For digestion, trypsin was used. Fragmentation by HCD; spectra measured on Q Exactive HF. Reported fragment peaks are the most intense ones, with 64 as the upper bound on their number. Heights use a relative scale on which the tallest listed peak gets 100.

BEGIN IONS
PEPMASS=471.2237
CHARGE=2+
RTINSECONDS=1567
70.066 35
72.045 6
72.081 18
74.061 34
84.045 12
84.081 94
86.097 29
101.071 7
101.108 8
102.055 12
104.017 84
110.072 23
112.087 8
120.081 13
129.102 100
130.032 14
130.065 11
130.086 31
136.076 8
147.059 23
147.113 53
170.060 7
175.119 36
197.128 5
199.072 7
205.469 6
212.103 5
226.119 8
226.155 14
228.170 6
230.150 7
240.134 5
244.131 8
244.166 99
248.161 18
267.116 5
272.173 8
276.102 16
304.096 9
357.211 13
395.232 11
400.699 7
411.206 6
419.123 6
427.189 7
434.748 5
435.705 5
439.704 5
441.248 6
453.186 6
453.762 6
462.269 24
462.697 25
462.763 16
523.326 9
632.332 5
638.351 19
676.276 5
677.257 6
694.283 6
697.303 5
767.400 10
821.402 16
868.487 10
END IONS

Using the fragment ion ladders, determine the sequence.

The precursor m/z of 471.2237 at charge 2+ translates to a neutral mass of 940.433 Da.

y ladder as read from the C-terminus, with water plus a proton (19.018) as the base:
y1 147.113: +128.095 = K
y2 248.161: +101.048 = T
y3 395.232: +147.071 = F
y4 523.326: +128.094 = K
y5 638.351: +115.025 = D
y6 767.400: +129.049 = E
Last y ion to whole peptide (MH+): 174.04 = a stretch of undetermined residues

The b ions, taken from the N-terminus, build up from a proton (1.007):
b? 304.096: +303.089 = a stretch of undetermined residues
b? 419.123: +115.027 = D
b? 694.283: +275.160 = a gap that fits F + K (order open)
(MH+ - H2O) less the final b ion: 229.15 = a gap that fits K + T (order open)

Partial sequence: <174.04>EDKFTK.

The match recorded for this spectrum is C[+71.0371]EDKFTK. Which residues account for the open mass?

174.04 Da is C[+71.0371], whose residues add up to 174.046.
Whole peptide: calculated 940.432 Da, measured 940.433.

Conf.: highly likely, 90%
Interpreted peaks: 74.061 (imm(T)); 84.045 (imm(E-H2O)); 84.081 (imm(K-NH3)); 101.108 (imm(K)); 102.055 (imm(E)); 120.081 (imm(F)); 129.102 (y1-H2O); 130.086 (y1-NH3); 147.059 (a1); 147.113 (y1); 230.150 (y2-H2O); 248.161 (y2); 276.102 (a2); 304.096 (b2); 395.232 (y3); 419.123 (b3); 523.326 (y4); 638.351 (y5); 676.276 (b5-H2O); 677.257 (b5-NH3); 694.283 (b5); 767.400 (y6)